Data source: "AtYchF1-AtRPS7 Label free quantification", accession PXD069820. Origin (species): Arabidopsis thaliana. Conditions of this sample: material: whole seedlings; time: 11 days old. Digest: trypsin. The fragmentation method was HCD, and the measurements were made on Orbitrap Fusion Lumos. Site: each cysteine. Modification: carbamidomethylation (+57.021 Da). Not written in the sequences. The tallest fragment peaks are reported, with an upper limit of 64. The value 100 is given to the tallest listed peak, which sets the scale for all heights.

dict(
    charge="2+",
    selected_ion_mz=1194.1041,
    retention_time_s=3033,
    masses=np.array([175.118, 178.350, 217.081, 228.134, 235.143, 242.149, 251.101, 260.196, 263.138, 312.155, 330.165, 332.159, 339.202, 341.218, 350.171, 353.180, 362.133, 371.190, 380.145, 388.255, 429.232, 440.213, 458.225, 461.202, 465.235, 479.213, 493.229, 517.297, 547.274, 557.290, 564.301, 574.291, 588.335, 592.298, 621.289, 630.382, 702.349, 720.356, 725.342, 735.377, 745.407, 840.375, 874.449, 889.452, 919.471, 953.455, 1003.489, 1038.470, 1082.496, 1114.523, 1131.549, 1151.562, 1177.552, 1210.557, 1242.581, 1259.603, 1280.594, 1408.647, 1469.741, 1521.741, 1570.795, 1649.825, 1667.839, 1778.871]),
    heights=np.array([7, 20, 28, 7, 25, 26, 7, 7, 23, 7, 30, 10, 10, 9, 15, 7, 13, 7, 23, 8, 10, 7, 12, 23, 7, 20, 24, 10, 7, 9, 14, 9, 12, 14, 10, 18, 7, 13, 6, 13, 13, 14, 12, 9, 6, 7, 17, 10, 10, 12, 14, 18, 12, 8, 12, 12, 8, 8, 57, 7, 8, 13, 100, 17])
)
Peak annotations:
217.081	int SE
235.143	a(2)+
242.149	int LQ
251.101	int YS
260.196	y(2)+
263.138	b(2)+
312.155	int SEL-H2O
330.165	int SEL
332.159	b(3)-H2O+
339.202	int LQP
350.171	b(3)+
353.180	int ELQ-H2O
362.133	int YSE-H2O
371.190	int ELQ
380.145	int YSE
388.255	y(3)+
458.225	int SELQ
461.202	b(4)-H2O+
479.213	b(4)+
493.229	int YSEL
517.297	y(4)+
564.301	a(5)+
574.291	b(5)-H2O+
592.298	b(5)+
630.382	y(5)+
702.349	b(6)-H2O+
720.356	b(6)+
725.342	int PLQQEE
735.377	y(12)++
745.407	y(6)+
874.449	y(7)+
889.452	y(15)-H2O++
1003.489	y(8)+
1114.523	y(9)-NH3+
1131.549	y(9)+
1242.581	y(10)-NH3+
1259.603	y(10)+
1469.741	y(12)+
1570.795	y(13)+
1649.825	y(14)-H2O+
1667.839	y(14)+
1778.871	y(15)-NH3+
Candidate: VYSELQPTPLQQEEDLEQLK, very strong, 99%
Formula: C105H167N25O38; Explained intensity: 77%; Cleavages seen: 16 of 19; Order not shown by the fragments: V1-Y2, P9-L10, L19-K20